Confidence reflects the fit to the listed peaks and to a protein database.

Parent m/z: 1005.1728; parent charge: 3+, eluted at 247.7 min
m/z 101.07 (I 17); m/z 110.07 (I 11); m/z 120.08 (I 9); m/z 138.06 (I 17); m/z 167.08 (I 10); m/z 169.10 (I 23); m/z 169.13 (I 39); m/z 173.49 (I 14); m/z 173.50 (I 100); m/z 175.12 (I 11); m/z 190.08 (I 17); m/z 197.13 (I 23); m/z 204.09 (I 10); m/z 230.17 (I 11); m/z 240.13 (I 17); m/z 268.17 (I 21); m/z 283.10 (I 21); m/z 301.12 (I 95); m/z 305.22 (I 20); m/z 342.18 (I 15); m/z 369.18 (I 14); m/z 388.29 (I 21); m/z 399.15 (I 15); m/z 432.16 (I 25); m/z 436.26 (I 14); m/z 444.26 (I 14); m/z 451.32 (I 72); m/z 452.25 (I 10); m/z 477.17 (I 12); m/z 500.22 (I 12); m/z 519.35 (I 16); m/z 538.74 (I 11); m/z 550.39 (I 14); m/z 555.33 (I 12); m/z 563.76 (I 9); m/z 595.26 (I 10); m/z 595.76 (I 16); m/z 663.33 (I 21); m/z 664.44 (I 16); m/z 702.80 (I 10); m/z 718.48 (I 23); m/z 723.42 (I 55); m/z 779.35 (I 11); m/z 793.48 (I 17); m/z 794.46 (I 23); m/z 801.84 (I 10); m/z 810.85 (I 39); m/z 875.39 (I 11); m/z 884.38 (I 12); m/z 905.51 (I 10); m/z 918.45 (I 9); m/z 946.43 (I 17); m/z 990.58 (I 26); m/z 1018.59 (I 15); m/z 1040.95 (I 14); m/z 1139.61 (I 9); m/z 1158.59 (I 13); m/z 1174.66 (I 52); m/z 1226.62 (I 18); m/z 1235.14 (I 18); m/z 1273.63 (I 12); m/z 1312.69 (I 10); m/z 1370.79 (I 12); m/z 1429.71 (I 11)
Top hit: DGQMLPGEDEPLHALVTANTMENVK[TMTpro]
Match probability: 0.90
Elemental formula: C122[13C]7H210N32[15N]2O44S2; Mass error: +3.6 ppm; Source protein: Splicing factor 1 (Sf1, Q64213); Residues: 192-216; Species: Mus musculus; Order not fixed by the main ion series: D1-Q3, P6-A18, N19-M21
Assigned peaks:
101.07  imm. Q
110.07  imm. H
268.17  internal LPG
283.10  b3-H2O
301.12  b3
305.22  whole tag
399.15  internal PGED
432.16  b4
451.32  y1
550.39  y2
664.44  y3
793.48  y4
1139.61  y7
1226.62  y20-NH3²⁺
1235.14  y20²⁺

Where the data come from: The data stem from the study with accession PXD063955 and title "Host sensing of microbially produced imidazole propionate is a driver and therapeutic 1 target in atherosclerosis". Sample organism: Mus musculus. Proteins were cut into peptides with trypsin. Fragmentation was carried out by HCD, with Orbitrap Fusion as the instrument.